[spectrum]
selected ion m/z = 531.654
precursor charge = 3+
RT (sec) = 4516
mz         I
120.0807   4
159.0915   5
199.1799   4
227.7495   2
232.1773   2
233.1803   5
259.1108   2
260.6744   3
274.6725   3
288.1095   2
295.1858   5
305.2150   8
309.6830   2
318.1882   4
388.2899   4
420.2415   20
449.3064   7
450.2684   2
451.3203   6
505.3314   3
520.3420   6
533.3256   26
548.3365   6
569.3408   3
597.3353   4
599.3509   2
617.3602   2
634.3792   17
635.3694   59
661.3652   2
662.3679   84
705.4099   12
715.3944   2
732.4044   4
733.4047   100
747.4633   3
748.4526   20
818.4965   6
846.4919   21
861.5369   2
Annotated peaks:
260.6744	y2^2
305.2150	cleaved tag
420.2415	b1
451.3203	y1
505.3314	a2
520.3420	y2
533.3256	b2
617.3602	y3-NH3
634.3792	y3
662.3679	b3
705.4099	a4
715.3944	b4-H2O
733.4047	b4
747.4633	y4
818.4965	a5
846.4919	b5
Candidates:
- (tmtpro)-DLEALLNS(-h2o)K(tmtpro) | 90%
Formula: C59[13C]14H123N13[15N]4O21 | Monoisotopic mass: 1591.9431 Da | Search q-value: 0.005 | Species: Homo sapiens | Residues the ladder does not order: none

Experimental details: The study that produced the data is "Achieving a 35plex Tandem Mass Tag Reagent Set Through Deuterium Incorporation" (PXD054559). The material is from Homo sapiens. The sample was digested using trypsin. The fragmentation method was HCD.